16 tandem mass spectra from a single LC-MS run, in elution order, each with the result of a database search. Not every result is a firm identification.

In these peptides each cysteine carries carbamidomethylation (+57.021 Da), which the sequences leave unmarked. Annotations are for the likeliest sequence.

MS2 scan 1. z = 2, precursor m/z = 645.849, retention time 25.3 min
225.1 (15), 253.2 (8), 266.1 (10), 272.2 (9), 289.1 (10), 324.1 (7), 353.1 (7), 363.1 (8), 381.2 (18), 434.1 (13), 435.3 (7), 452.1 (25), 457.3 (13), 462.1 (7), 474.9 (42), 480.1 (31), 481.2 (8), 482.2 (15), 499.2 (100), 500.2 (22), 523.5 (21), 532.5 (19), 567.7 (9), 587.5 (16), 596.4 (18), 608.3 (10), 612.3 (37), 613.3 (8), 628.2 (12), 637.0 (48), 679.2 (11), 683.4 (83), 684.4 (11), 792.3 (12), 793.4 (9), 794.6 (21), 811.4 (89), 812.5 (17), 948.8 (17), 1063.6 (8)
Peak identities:
y4	499.2
y7	811.4
y6	683.4
precursor-H2O++	637.0
y8++	474.9
y5	612.3
b5	480.1
a5	452.1
y4 13C	500.2
y9++	532.5
y11++	596.4
y7 13C	812.5
y4-NH3	482.2
b8	792.3
b7	679.2
y6 13C	684.4
b6	608.3
y2	289.1
y10++	567.7
b5 13C	481.2
y9	1063.6
y5 13C	613.3
b5-H2O	462.1
Potential peptides:
#1 VGAN[+0.9840]HQALPINR (secure, 99%)
Observed mass: 1289.683 Da

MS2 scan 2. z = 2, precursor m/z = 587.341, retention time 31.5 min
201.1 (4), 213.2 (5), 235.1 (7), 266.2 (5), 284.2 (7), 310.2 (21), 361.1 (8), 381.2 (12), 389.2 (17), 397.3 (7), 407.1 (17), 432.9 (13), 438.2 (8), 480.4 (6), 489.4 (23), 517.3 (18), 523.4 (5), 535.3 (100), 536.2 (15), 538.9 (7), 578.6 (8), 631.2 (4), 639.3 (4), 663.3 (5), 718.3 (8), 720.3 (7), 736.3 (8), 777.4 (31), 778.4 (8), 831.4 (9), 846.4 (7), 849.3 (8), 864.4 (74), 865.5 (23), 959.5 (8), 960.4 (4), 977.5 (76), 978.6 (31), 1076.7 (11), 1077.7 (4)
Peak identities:
y5	535.3
y10	977.5
y9	864.4
y8	777.4
y10 13C	978.6
y9 13C	865.5
y10++	489.4
b3	310.2
y5-H2O	517.3
y8++	389.2
y5 13C	536.2
y9++	432.9
y3	381.2
y11	1076.7
y10-H2O	959.5
b8-H2O	718.3
precursor-H2O++	578.6
y8 13C	778.4
b8	736.3
y4	438.2
y11++	538.9
y9-H2O	846.4
y2	284.2
y7	720.3
b4	397.3
y10-H2O++	480.4
y6	663.3
y2-H2O	266.2
b7	639.3
y11 13C	1077.7
Potential peptides:
#1 PVLSGGKPGPHK (secure, 99%)
Observed mass: 1172.667 Da; Specificity: one end was not made by the enzyme

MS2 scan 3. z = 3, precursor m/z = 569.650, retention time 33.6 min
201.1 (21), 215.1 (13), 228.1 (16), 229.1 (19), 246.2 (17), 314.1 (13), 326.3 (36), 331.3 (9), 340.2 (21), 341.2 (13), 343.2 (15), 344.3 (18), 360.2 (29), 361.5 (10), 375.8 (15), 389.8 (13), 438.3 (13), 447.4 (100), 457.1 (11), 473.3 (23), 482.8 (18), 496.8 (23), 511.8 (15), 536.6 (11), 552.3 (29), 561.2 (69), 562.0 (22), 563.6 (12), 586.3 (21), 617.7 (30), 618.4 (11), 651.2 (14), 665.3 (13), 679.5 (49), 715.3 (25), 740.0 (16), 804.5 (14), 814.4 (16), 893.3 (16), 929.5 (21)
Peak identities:
b7++	447.4
b9++	561.2
b5	679.5
b10++	617.7
y3	360.2
b9-H2O++	552.3
y6	715.3
y4	473.3
b8++	496.8
y5	586.3
b5++	340.2
y8	929.5
a2	201.1
b2	229.1
b3	344.3
y2	246.2
y12++	740.0
y7	814.4
b7	893.3
y2-H2O	228.1
y3-NH3	343.2
y13++	804.5
b7-H2O++	438.3
b6++	389.8
b11-H2O++	665.3
precursor-H2O+++	563.6
Potential peptides:
#1 VEDK[+70.0419]HVDVEIINVK (outside chance, 35%)
#2 VEDK[+70.0419]HVDVEILNVK (outside chance, 35%)
Observed mass: 1705.928 Da

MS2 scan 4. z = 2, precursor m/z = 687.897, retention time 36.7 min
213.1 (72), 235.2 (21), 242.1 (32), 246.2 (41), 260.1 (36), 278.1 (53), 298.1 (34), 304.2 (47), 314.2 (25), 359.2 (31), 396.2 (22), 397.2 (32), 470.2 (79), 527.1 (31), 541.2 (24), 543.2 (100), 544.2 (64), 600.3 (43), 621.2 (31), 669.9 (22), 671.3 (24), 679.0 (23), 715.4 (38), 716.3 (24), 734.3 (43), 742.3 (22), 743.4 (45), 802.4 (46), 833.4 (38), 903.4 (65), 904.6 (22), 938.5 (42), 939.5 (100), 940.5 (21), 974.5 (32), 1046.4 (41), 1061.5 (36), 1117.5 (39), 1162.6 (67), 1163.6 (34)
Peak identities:
y5	543.2
b2	213.1
y12	1162.6
y9	903.4
y8	802.4
y6	600.3
y7	715.4
y2	260.1
y11	1061.5
y12 13C	1163.6
y2-H2O	242.1
y10	974.5
y3	359.2
b3	314.2
precursor-H2O++	679.0
y9 13C	904.6
Potential peptides:
#1 VITSATSN[+0.9840]GALVLK (secure, 98%)
Observed mass: 1373.779 Da

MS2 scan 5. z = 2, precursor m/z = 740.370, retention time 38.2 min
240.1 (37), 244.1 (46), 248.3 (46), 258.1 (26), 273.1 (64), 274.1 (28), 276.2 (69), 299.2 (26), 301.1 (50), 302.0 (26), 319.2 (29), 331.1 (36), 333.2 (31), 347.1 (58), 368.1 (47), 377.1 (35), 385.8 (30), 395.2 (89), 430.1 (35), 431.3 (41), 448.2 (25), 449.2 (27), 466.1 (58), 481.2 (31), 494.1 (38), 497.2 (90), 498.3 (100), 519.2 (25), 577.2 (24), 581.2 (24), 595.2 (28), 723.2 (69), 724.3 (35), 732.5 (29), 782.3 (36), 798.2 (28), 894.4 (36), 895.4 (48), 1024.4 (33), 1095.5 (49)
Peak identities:
y2	276.2
y3	333.2
y2-H2O	258.1
y4	448.2
y5	519.2
Potential peptides:
#1 SAN[+0.9840]IALINYADGEK (uncertain, 50%)
#2 SANIALIN[+0.9840]YADGEK (uncertain, 40%)
Observed mass: 1478.725 Da

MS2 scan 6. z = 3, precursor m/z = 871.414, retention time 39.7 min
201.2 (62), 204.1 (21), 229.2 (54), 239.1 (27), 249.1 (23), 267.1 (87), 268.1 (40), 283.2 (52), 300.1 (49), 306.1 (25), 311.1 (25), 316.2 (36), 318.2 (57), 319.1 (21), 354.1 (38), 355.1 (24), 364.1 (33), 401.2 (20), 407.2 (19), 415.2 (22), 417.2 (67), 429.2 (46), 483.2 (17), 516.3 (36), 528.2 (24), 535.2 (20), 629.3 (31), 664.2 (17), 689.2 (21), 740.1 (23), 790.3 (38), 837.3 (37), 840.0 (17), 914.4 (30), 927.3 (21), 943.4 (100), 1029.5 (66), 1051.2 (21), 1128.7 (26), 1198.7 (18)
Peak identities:
y16++	943.4
b2	201.2
y7	790.3
y14++	837.3
b3	364.1
y16+++	629.3
y12++	740.1
y8	927.3
y18++	1051.2
y6	689.2
y3-NH3	401.2
a4	483.2
Potential peptides:
#1 SIYFTDPDGHKFEFHTGTLQDR with an M+1 precursor (probable, 90%)
Observed mass: 2611.220 Da (M+1 peak)

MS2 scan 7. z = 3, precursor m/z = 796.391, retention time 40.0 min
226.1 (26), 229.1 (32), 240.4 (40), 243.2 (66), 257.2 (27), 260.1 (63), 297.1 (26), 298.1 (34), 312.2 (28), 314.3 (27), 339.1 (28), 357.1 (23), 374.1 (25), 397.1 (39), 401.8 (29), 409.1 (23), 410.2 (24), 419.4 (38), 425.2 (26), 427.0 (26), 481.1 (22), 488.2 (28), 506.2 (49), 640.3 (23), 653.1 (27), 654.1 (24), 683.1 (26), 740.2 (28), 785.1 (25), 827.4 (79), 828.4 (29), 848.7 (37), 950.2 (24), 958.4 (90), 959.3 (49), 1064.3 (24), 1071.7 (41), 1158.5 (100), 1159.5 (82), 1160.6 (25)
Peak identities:
y11	1158.5
y9	958.4
y11 13C	1159.5
y8	827.4
b2	260.1
y5	506.2
y9 13C	959.3
y8 13C	828.4
b7++	401.8
b4	488.2
y2-H2O	257.2
b3	374.1
y20++	1064.3
y18++	950.2
b3-NH3	357.1
Potential peptides:
#1 MQNNSVQQANISIMSSFSGSKK with an M+1 precursor (secure, 98%)
Observed mass: 2386.151 Da (M+1 peak)

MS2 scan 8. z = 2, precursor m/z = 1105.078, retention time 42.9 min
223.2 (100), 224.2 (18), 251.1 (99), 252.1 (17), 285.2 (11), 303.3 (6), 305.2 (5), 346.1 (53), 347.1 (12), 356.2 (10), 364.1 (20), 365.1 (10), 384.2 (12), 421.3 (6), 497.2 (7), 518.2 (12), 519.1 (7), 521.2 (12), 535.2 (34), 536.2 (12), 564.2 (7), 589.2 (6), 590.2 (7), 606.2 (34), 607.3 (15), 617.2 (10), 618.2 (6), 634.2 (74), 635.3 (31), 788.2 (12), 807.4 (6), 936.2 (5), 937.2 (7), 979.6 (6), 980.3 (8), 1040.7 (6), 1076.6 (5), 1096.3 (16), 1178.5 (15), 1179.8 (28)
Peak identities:
a2	223.2
b2	251.1
b6	634.2
b3-H2O	346.1
a6	606.2
b5	535.2
b6 13C	635.3
b3	364.1
precursor-NH3++	1096.3
y9	1178.5
b5-NH3	518.2
y13++	788.2
b5 13C	536.2
y2-H2O	285.2
b6-NH3	617.2
y4	564.2
y9++	590.2
y6	807.4
b4	421.3
y17++	979.6
y2	303.3
Potential peptides:
#1 HILGNVPIADLEENEFNRK with an M+1 precursor (secure, 98%)
Observed mass: 2208.141 Da (M+1 peak)

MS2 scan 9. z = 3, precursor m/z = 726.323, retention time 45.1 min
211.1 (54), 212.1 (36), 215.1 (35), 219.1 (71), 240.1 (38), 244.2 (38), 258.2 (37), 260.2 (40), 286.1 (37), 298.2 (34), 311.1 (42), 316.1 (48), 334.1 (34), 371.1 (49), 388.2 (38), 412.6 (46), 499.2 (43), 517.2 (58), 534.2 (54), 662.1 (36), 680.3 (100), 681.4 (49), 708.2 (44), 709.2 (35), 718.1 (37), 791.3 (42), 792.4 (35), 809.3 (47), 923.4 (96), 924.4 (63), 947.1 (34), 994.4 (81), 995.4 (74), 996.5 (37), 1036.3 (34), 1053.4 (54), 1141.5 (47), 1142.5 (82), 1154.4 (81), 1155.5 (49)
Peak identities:
y5	680.3
y7	923.4
y8	994.4
b2	219.1
y7 13C	924.4
y4	517.2
b4	534.2
y5 13C	681.4
y9	1141.5
y2	260.2
y3	388.2
b10	1036.3
Potential peptides:
#1 SMWEGASSEAFADQYEQLK (secure, 99%)
Observed mass: 2175.947 Da

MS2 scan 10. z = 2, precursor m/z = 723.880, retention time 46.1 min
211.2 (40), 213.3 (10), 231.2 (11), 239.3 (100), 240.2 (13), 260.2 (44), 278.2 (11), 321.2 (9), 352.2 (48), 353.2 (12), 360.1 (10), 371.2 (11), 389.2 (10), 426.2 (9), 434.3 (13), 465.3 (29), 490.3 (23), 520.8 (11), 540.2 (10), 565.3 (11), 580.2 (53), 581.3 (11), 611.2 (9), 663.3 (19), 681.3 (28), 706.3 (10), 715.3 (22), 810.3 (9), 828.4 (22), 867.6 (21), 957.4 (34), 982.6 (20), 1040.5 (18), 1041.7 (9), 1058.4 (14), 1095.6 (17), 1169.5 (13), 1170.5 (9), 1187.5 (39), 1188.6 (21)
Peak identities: none
Potential peptides: unidentified
Observed mass: 1445.745 Da

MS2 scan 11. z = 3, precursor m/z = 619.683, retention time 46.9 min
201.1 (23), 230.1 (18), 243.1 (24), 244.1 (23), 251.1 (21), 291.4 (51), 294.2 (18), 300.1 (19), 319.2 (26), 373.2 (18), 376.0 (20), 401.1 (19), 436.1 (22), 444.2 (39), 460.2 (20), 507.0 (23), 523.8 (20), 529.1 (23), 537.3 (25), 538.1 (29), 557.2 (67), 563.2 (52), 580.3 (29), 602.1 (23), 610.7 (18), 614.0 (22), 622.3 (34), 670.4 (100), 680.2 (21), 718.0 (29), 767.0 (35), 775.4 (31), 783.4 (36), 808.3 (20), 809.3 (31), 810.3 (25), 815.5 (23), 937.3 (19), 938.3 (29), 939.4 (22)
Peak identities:
y6	670.4
y5	557.2
y15+++	563.2
y4	444.2
y7	783.4
y14++	775.4
b10++	538.1
y13++	718.0
b8	808.3
b9	937.3
Potential peptides:
#1 LGHN[+0.9840]NIGTEHILLGLVR (favoured, 65%)
#2 LGHNN[+0.9840]IGTEHILLGLVR (outside chance, 35%)
Observed mass: 1856.027 Da

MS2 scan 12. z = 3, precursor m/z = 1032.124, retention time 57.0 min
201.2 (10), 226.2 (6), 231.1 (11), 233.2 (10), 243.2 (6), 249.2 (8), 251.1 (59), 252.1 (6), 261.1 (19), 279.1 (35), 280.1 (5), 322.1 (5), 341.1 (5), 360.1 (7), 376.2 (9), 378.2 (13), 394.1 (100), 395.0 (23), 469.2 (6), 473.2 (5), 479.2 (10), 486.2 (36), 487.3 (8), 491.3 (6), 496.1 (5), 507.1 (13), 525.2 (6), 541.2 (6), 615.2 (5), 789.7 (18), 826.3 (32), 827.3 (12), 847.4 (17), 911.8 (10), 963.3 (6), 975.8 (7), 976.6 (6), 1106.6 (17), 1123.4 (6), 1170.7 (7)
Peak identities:
b3	394.1
a2	251.1
y4	486.2
b2	279.1
y7	826.3
b3 13C	395.0
y2	261.1
y13++ or b19+++	789.7
y14++ or b14-H2O++	847.4
b4	507.1
b6++	378.2
y7 13C	827.3
a4	479.2
y15++	911.8
y4 13C	487.3
y19++	1170.7
y16++	975.8
y9	1123.4
y4-NH3	469.2
y2-H2O	243.2
y8	963.3
y5	615.2
Potential peptides:
#1 DYDIFTEFIEEN[+0.9840]GHIFCHPNEPQNK (probable, 90%)
Observed mass: 3093.350 Da

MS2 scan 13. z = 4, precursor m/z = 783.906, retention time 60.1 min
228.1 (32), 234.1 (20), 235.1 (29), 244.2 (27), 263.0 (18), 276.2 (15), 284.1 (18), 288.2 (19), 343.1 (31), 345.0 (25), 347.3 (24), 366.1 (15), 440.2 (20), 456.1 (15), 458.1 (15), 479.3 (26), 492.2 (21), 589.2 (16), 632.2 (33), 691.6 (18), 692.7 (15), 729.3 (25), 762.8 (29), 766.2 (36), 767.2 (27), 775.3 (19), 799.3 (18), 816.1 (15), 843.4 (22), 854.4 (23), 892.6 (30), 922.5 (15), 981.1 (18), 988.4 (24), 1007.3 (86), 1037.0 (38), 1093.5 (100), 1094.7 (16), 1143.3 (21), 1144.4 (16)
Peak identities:
y19++	1093.5
y27+++	1007.3
y18++	1037.0
y6	632.2
b3	228.1
b4	343.1
y7-NH3 or y19+++	729.3
y3	347.3
y22+++	843.4
b5-H2O	440.2
y2	234.1
y5++	288.2
y18+++	691.6
y16++	922.5
b5	458.1
Potential peptides:
#1 LGGDDFDQVIIDHLVSEFKKENGIDLSK with an M+1 precursor (uncertain, 45%)
#2 LGGDDFDQVIIDHLVSEFKKEN[+0.9840]GIDLSK (uncertain, 40%)
Observed mass: 3131.595 Da (M+1 peak)

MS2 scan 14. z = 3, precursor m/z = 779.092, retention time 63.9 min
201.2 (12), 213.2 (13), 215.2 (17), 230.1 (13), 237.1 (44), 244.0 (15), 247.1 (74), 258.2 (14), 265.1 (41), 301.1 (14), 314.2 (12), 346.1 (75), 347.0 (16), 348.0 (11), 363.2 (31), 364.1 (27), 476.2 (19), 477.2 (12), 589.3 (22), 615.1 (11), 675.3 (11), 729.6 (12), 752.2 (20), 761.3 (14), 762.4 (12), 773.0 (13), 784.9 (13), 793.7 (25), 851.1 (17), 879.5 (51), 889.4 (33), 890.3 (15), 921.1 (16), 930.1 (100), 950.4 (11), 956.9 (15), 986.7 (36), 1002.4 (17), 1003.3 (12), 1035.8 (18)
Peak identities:
y17++	930.1
b3-H2O or y3-NH3	346.1
b2-H2O	247.1
y16++	879.5
a2	237.1
b2	265.1
y18++	986.7
y7	889.4
y3	363.2
y14++	793.7
y5	589.3
y4	476.2
y15++	851.1
y8	1002.4
y17-H2O++	921.1
y7 13C	890.3
y2-H2O	258.2
precursor-H2O+++	773.0
y13++	729.6
y8 13C	1003.3
y10++	615.1
Potential peptides:
#1 YTVLTGN[+0.9840]QTGALLLHYLLSEK (uncertain, 60%)
#2 YTVLTGNQ[+0.9840]TGALLLHYLLSEK (outside chance, 35%)
Observed mass: 2334.254 Da

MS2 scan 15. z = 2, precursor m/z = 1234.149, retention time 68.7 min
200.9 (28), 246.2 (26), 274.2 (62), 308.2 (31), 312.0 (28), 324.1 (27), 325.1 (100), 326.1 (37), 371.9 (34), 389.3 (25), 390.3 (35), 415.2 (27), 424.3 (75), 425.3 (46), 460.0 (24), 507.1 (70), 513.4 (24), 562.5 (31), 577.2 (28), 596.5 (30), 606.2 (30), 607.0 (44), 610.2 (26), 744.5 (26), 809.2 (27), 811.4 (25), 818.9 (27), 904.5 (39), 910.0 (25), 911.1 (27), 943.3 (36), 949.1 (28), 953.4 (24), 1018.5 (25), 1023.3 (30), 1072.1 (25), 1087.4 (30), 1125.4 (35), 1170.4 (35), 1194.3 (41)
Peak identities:
b3	325.1
b4	424.3
b5-H2O	507.1
y2	274.2
y9	1125.4
b3-NH3	308.2
b6-H2O	606.2
b8	809.2
y3	389.3
y6	811.4
Potential peptides:
#1 NPIVTVGQNYLAANLSQFFDVR with an M+1 precursor (favoured, 75%)
Observed mass: 2466.283 Da (M+1 peak)

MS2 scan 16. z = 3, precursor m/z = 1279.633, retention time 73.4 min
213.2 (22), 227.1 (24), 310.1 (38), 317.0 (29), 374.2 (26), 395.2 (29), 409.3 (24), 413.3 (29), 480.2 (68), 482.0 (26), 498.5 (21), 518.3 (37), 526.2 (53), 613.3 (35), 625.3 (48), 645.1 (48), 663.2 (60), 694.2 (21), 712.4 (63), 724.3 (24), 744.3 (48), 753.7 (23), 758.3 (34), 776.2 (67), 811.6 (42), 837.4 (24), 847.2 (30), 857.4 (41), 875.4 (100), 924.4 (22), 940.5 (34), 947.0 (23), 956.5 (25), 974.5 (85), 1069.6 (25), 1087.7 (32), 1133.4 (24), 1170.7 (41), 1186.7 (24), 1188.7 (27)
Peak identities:
b8++	480.2
b7	811.6
y4	518.3
y15++ or b8-H2O	940.5
b9	1087.7
b9-H2O	1069.6
y9	1133.4
b10	1186.7
Potential peptides:
#1 EGLRELLFEVANQLENTPEFPLYDEEELTQNR with an M+1 precursor (probable, 85%)
Observed mass: 3835.877 Da (M+1 peak)

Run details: Species: Bacillus subtilis subsp. subtilis NCIB 3610 = ATCC 6051 = DSM 10. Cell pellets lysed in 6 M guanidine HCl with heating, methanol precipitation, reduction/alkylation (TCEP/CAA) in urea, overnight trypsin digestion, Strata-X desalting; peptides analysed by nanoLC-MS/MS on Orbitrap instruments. Sample details: strain: NCIB 3610; material: pellicle biofilm cells; time: 28 h. The proteins were cleaved with trypsin. The method of fragmentation was HCD. Expect fragment mass errors of up to 0.5 m/z.